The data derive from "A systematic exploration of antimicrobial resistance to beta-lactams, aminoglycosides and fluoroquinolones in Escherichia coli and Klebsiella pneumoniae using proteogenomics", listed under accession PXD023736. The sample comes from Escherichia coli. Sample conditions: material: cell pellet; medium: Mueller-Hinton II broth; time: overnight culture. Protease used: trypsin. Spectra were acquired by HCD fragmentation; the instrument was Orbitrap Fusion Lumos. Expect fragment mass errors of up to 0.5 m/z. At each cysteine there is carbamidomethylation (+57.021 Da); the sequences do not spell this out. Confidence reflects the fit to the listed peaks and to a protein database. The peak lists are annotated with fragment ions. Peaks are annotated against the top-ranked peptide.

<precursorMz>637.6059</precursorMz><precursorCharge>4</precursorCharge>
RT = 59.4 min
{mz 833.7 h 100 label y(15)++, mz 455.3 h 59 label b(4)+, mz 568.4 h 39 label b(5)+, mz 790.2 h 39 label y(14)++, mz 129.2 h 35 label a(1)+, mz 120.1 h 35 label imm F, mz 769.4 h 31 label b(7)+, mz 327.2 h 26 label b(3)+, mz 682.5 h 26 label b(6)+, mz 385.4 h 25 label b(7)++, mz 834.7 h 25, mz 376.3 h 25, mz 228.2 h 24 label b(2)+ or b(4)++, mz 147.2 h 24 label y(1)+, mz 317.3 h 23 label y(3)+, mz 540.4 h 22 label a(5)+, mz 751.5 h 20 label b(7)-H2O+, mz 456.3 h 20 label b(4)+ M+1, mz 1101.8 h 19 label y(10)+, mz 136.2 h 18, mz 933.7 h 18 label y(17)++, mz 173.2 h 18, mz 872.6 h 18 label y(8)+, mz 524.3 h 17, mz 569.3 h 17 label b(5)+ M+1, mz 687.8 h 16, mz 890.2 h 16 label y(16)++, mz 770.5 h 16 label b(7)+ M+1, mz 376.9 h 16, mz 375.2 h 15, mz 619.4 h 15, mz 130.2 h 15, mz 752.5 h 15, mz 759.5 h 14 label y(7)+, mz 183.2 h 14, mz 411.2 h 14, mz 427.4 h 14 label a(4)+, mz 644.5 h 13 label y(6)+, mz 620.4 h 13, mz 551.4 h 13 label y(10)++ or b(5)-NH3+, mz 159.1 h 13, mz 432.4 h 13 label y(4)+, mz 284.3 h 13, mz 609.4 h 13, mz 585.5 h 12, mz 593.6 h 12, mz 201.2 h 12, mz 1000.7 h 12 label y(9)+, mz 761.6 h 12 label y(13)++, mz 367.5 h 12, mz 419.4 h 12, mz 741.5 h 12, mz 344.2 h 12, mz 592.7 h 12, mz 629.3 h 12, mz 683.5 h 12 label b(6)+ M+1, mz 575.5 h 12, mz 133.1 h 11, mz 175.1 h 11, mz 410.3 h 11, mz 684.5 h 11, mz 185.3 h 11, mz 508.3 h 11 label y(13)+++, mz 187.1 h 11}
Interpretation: RAVQLNSLSGFCLTKLDVLDGLK (0.99)
Molecular formula: C112H191N31O34S
Monoisotopic mass: 2546.3890 Da
Precursor mass error: +2.1 ppm
Intensity explained: 62%
Backbone bonds with an ion: 16 of 22
Source protein: Adenylosuccinate synthetase (purA, P0A7D6)
Position in protein: 318-340
Protein's organism: Escherichia coli
Measured neutral mass: 2546.394 Da
Stretches of unproven order: R1-V3, F11-L13, V18-L19, G21-L22